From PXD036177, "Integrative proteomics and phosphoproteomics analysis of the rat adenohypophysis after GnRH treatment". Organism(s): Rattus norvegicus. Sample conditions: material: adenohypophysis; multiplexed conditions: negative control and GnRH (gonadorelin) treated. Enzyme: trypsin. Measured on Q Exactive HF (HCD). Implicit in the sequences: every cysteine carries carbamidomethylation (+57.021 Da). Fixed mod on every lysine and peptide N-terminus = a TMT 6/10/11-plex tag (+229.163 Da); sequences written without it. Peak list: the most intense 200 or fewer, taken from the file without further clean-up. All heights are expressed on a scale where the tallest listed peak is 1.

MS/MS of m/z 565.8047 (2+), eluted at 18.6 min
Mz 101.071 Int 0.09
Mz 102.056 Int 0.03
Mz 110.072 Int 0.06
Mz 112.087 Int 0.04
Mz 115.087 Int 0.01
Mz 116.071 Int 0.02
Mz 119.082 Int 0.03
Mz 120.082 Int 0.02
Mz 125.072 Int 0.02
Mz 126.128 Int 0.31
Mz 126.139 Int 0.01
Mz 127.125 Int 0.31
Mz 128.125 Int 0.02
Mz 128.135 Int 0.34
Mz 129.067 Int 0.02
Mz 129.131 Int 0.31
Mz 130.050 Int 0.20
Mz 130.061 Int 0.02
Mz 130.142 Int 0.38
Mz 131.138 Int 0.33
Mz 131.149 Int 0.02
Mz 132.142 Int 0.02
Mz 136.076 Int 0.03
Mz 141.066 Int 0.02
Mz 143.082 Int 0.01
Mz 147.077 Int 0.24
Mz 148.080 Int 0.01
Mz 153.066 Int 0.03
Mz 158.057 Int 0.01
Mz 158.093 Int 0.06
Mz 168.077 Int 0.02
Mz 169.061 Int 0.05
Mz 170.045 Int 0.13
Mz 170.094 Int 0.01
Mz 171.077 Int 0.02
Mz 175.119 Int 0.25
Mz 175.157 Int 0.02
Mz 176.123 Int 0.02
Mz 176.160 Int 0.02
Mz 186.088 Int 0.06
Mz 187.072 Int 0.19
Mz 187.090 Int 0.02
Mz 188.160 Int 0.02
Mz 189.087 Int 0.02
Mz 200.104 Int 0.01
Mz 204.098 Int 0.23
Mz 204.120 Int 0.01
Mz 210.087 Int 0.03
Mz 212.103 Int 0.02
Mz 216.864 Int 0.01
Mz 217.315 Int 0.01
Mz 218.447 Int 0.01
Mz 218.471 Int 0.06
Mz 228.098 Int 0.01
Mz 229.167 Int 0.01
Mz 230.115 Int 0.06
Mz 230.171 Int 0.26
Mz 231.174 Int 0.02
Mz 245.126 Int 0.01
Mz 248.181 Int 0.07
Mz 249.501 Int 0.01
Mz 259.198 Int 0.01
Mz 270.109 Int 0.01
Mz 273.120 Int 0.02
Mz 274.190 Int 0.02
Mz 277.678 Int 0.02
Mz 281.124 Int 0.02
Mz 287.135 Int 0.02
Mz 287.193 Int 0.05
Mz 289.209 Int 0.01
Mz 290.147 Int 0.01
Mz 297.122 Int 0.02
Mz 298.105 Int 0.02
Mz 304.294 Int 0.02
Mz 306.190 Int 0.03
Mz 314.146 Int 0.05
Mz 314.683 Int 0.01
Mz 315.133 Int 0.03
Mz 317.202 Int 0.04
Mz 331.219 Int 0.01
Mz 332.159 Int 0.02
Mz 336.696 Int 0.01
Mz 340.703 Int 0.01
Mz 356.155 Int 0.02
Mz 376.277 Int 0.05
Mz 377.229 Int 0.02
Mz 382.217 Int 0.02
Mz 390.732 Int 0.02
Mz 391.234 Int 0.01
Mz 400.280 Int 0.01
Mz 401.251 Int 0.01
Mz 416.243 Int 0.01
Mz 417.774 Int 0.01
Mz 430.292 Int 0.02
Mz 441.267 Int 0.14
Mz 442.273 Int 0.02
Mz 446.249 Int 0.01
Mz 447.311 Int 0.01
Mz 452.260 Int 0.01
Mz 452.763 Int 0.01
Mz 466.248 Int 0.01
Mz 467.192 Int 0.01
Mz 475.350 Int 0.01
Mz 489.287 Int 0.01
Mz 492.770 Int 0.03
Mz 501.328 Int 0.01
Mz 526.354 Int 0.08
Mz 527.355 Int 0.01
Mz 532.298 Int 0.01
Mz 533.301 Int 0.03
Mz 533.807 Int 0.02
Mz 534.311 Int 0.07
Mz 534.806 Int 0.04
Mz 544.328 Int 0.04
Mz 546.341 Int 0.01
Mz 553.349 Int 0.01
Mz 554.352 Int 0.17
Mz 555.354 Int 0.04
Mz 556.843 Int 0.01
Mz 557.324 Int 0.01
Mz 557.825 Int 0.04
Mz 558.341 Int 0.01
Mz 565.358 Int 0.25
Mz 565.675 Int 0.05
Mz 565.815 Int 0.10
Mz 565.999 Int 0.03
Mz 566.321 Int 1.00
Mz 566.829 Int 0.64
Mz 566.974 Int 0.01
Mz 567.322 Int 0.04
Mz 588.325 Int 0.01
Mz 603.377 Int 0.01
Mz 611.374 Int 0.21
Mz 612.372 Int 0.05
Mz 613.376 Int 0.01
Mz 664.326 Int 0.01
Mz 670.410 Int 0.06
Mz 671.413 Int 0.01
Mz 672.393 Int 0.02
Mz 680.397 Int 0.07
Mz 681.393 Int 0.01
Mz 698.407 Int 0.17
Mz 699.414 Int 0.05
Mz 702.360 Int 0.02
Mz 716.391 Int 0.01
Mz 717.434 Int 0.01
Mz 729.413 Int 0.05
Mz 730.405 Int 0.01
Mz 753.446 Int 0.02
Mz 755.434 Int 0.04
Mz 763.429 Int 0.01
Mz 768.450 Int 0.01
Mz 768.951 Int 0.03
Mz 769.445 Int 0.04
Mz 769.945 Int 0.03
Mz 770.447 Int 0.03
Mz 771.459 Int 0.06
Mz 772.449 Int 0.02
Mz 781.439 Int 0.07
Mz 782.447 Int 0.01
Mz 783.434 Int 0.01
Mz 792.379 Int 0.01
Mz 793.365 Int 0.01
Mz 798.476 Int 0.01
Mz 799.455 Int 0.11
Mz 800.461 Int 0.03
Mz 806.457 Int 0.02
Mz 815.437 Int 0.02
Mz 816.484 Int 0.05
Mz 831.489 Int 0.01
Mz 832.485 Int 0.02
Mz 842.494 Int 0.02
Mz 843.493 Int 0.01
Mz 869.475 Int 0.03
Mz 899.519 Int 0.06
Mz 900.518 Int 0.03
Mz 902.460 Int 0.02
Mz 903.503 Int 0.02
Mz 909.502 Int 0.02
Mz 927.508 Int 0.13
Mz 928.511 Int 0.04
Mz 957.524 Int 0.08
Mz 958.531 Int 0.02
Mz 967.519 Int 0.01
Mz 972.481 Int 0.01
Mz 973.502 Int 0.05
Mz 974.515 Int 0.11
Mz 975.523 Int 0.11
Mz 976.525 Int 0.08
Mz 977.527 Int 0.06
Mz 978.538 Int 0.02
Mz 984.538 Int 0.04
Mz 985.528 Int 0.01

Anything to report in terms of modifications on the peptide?
No modification to report.

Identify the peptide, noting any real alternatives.
- GPGLGSTQGQ | high

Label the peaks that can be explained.
130.14 -> reporter; 128.14 -> reporter; 131.14 -> reporter; 129.13 -> reporter; 127.13 -> reporter; 126.13 -> reporter; 230.17 -> cleaved tag; 147.08 -> y1; 204.10 -> y2; 611.37 -> b5; 187.07 -> y2-NH3; 554.35 -> b4; 698.41 -> b6; 441.27 -> b3; 927.51 -> b8; 799.46 -> b7; 101.07 -> immonium Q; 526.35 -> a4; 680.40 -> b6-H2O; 781.44 -> b7-H2O; 670.41 -> a6; 771.46 -> a7; 899.52 -> a8; 186.09 -> y2-H2O; 314.15 -> y3-H2O; 287.19 -> b1; 612.37 -> b5 iso1; 699.41 -> b6 iso1; 928.51 -> b8 iso1; 984.54 -> b9; 555.35 -> b4 iso1; 315.13 -> y3-NH3; 900.52 -> a8 iso1; 800.46 -> b7 iso1; 129.07 -> y1-H2O; 132.14 -> reporter iso1; 909.50 -> b8-H2O; 332.16 -> y3; 231.17 -> cleaved tag iso1; 287.14 -> int(TQG); 442.27 -> b3 iso1; 128.13 -> reporter; 131.15 -> reporter; 187.09 -> y2-H2O iso1; 782.45 -> b7-H2O iso1; 148.08 -> y1 iso1; 671.41 -> a6 iso1; 967.52 -> b9-NH3; 259.20 -> a1; 527.36 -> a4 iso1; 613.38 -> b5 iso2